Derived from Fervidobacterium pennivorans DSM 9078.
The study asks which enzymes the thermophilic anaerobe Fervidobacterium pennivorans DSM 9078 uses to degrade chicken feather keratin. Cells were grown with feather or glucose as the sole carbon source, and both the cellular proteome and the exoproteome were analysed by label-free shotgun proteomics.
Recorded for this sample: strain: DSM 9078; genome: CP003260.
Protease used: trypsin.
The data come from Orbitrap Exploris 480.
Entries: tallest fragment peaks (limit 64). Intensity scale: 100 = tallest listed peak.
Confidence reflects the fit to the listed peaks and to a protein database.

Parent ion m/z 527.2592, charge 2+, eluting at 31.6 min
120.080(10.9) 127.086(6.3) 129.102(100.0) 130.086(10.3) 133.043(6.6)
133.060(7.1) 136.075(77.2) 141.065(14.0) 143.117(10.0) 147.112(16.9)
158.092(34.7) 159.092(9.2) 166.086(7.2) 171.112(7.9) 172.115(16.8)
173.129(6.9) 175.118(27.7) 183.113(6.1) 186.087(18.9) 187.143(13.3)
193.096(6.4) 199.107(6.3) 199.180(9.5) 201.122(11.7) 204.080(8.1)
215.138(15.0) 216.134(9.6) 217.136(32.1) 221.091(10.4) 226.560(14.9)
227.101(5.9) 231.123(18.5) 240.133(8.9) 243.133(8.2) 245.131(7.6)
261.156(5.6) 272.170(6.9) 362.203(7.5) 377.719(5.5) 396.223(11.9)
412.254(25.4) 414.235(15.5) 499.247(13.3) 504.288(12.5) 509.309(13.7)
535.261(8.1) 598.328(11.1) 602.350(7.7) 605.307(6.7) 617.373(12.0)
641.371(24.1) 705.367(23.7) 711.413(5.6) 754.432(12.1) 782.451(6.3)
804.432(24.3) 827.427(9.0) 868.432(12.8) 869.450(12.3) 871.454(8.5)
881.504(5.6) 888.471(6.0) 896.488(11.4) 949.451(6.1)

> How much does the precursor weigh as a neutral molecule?
First m/z − 1.00728, then × 2: 1052.504 Da.

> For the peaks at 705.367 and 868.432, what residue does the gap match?
Observed 163.065, residue mass 163.063, matched to tyrosine (Y).

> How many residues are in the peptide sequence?
A total of 9 residues.

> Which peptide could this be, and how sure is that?
#1 NAYGLNM(ox)VR (prob. 98%)

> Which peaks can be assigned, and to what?
136.075: immonium Y; 158.092: a(2); 175.118: y(1); 804.432: y(7)-CH4SO; 641.371: y(6)-CH4SO; 705.367: y(6); 186.087: b(2); 868.432: y(7); 535.261: y(4)